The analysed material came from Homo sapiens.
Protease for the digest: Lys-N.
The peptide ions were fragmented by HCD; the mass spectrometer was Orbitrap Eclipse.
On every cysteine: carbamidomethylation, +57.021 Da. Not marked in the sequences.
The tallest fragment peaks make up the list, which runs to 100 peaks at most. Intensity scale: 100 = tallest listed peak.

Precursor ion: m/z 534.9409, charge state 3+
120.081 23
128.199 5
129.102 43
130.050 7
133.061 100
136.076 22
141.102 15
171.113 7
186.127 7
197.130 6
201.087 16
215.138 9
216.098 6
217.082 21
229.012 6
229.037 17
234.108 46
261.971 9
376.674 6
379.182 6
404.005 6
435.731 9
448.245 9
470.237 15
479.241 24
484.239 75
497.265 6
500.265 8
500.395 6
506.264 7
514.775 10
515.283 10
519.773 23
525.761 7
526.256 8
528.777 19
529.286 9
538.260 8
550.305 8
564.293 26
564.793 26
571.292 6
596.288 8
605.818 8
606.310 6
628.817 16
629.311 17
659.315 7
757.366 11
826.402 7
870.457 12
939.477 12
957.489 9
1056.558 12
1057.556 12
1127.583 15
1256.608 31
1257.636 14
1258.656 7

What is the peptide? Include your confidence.
KAYHEQLSVAEITN (99%)

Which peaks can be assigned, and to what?
133.061	y1
136.076	imm(Y)
171.113	internal VA
197.130	internal IT-H2O
201.087	internal AE
215.138	internal IT
216.098	y2-H2O
217.082	y2-NH3
234.108	y2
379.182	b6(2+)
435.731	b7(2+)
470.237	b8-H2O(2+)
479.241	b8(2+)
500.265	b4
519.773	b9-H2O(2+)
528.777	b9(2+)
564.293	b10(2+)
564.793	b10(2+)+i
628.817	b11(2+)
629.311	b5
757.366	b6
870.457	b7
939.477	b8-H2O
957.489	b8
1056.558	b9
1057.556	b9+i
1127.583	b10
1256.608	b11

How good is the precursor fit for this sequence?
Referenced to the computed m/z of 534.9423, the error is -2.5 ppm.

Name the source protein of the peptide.
Tubulin alpha-1A chain (TUBA1A, Q71U36), residues 280 to 293; it is shared, with other genes numbering 4.

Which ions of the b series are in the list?
b4, b5, b6, b7, b8, b9, b10 and b11.

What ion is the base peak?
For m/z 133.061, the assignment is y1: the last residue (N), charge 1+.